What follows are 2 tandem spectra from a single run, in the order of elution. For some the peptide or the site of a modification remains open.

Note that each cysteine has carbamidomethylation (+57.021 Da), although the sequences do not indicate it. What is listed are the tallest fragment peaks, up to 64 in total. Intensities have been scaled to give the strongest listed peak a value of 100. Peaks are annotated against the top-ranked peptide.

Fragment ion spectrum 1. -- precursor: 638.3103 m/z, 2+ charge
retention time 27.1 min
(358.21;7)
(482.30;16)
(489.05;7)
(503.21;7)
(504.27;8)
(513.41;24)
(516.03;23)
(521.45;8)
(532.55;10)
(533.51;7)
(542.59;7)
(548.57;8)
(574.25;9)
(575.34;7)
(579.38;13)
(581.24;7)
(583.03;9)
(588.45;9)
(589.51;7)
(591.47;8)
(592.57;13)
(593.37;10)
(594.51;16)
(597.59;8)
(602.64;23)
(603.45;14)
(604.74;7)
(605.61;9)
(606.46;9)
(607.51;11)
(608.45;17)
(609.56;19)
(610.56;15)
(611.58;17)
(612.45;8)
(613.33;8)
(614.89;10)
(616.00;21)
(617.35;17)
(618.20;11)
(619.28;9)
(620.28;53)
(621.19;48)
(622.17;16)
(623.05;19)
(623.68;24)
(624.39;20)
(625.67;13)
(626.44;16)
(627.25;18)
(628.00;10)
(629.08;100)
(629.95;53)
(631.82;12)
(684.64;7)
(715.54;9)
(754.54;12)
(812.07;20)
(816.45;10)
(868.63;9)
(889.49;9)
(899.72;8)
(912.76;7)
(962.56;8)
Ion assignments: no assignments
Possible peptides: unidentified

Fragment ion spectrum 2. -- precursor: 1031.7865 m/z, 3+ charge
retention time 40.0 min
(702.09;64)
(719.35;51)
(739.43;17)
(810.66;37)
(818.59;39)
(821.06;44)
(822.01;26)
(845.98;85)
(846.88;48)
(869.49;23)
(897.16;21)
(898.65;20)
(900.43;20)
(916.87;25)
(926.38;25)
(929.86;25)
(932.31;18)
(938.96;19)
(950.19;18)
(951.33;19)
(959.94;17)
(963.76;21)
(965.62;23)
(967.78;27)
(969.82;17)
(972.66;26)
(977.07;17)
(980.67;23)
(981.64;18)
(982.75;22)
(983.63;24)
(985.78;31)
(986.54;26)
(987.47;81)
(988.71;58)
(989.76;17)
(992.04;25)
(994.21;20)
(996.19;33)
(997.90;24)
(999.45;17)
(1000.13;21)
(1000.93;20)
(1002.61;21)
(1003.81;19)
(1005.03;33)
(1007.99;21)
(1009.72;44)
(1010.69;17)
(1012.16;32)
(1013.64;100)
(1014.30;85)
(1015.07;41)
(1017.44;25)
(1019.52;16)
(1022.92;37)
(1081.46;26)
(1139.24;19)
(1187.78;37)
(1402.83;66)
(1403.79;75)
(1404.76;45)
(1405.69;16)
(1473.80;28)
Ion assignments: no assignments
Possible peptides: unknown

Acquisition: organism=Homo sapiens. Experimental condition: strain: HEK293T; material: nuclear extract; extract: Strep-Tactin pull-down. For digestion, trypsin was used. Acquisition: CID on Orbitrap Fusion Lumos. The fragment scans are low resolution (about ±0.5 m/z).